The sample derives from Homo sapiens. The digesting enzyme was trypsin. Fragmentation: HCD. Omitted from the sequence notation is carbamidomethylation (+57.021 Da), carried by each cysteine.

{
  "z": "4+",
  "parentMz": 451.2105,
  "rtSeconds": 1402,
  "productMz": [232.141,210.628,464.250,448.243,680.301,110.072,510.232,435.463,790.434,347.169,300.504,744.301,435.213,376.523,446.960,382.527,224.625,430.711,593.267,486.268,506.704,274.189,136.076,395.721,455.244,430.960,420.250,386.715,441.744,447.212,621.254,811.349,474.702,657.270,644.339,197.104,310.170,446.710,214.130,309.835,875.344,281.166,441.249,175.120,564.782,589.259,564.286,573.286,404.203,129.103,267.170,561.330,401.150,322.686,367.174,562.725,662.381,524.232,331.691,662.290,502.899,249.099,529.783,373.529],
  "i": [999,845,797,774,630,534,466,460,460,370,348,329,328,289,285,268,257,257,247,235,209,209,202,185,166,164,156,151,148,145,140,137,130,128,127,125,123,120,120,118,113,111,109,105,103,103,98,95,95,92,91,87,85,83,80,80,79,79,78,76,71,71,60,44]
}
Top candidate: GRPHLTQHMSM[Oxidation]YDGR, probability 99%
Modifications: oxidation on M11 | Calculated mass: 1800.8148 Da | Error: -1.1 ppm | Intensity explained: 75% | Cleavages seen: 12 of 14 | Source protein: Zinc finger protein 317 (ZNF317, Q96PQ6) | Protein positions: 205-219 | Species: Homo sapiens | Observed mass: 1800.813 Da
Fragment matches: 110.072 -> immonium H; 136.076 -> immonium Y; 175.120 -> y1; 197.104 -> b2-NH3; 214.130 -> b2; 224.625 -> b4^2; 232.141 -> y2; 281.166 -> b5^2; 309.835 -> b8^3; 310.170 -> b8^3 isotope; 322.686 -> b6-H2O^2; 331.691 -> b6^2; 347.169 -> y3; 367.174 -> int TQH; 382.527 -> b10^3; 386.715 -> b7-H2O^2; 395.721 -> b7^2; 420.250 -> a4; 435.213 -> prec-CH4SO^4; 435.463 -> prec-CH4SO^4 isotope; 446.710 -> prec-H2O^4; 446.960 -> prec-NH3^4; 447.212 -> prec-NH3^4 isotope; 448.243 -> b4; 455.244 -> b8-H2O^2; 464.250 -> b8^2; 474.702 -> y8-CH4SO^2; 506.704 -> y8^2; 510.232 -> y4; 524.232 -> b13^3; 561.330 -> b5; 564.286 -> b10-H2O^2; 564.782 -> b10-H2O^2 isotope; 573.286 -> b10^2; 589.259 -> y10-CH4SO^2; 593.267 -> y5-CH4SO; 621.254 -> y10^2; 657.270 -> y5; 662.381 -> b6; 680.301 -> y6-CH4SO; 744.301 -> y6; 790.434 -> b7; 875.344 -> y7